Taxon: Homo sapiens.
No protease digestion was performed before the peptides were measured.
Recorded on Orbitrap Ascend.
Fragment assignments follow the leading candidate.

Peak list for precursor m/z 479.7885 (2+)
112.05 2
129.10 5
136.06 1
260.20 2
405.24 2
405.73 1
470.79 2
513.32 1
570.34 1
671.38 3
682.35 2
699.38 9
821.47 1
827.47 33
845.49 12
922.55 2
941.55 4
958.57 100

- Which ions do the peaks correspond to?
  260.20 [y2 +KL], 513.32 [b4], 570.34 [b5 +G], 699.38 [b6 +E], 827.47 [b7 +K], 682.35 [b6-NH3], 405.24 [b7-H2O 2+], 405.73 [b7-NH3 2+], 671.38 [a6], 958.57 [prec]

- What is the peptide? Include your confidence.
  #1 REKVGEKL [98%]

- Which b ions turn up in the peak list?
  b4, b5, b6 and b7.

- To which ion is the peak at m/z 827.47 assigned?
  The peak at m/z 827.47 is b7: the first 7 residues (REKVGEK), charge 1+.